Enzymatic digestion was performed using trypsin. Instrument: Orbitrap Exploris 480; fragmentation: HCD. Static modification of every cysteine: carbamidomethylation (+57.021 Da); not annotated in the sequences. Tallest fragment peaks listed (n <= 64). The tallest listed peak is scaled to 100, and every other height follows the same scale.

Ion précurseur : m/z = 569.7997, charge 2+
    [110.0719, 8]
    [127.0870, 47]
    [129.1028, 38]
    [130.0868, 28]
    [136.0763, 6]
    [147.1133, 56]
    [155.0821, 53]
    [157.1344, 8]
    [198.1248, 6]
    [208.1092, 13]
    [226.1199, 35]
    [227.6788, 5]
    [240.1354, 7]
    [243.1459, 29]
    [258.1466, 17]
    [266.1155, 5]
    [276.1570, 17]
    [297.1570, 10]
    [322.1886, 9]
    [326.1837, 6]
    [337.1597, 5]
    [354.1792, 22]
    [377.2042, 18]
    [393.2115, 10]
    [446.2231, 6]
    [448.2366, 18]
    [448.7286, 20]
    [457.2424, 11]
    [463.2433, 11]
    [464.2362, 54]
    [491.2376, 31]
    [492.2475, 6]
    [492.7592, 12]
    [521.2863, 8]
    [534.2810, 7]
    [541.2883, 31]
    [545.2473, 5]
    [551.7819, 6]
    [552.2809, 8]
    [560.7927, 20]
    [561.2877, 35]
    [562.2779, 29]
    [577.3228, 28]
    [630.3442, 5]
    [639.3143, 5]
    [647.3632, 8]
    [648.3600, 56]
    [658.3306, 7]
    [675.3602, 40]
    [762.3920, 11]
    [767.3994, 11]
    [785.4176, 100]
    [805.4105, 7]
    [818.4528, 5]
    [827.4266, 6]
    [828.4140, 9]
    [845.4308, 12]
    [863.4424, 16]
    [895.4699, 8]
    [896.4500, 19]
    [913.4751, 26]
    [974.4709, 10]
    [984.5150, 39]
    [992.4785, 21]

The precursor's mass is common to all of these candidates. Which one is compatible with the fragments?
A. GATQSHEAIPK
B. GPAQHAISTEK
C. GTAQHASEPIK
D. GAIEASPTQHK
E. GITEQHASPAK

B. Matched b and y ions stand at 3 for A, 22 for B, 3 for C, 3 for D and 3 for E.

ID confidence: very high
Peak assignments: {"110.0719": "Imm-H", "127.0870": "a2", "129.1028": "y1-H2O", "130.0868": "y1-NH3", "147.1133": "y1", "155.0821": "b2", "198.1248": "a3", "208.1092": "b3-H2O", "226.1199": "b3", "258.1466": "y2-H2O", "276.1570": "y2", "297.1570": "int PAQ", "322.1886": "int HAI", "326.1837": "a4", "354.1792": "b4", "377.2042": "y3", "393.2115": "y7++", "446.2231": "y4-H2O", "448.2366": "y8-H2O++", "448.7286": "y8-NH3++", "457.2424": "y8++", "463.2433": "a5", "464.2362": "y4", "491.2376": "b5", "492.7592": "y9++", "534.2810": "a6", "541.2883": "y10++", "545.2473": "b6-NH3", "560.7927": "parent-H2O++", "561.2877": "parent-NH3++", "562.2779": "b6", "577.3228": "y5", "630.3442": "y6-H2O", "647.3632": "a7", "648.3600": "y6", "658.3306": "b7-NH3", "675.3602": "b7", "762.3920": "b8", "767.3994": "y7-H2O", "785.4176": "y7", "845.4308": "b9-H2O", "863.4424": "b9", "895.4699": "y8-H2O", "896.4500": "y8-NH3", "913.4751": "y8", "974.4709": "b10-H2O", "984.5150": "y9", "992.4785": "b10"}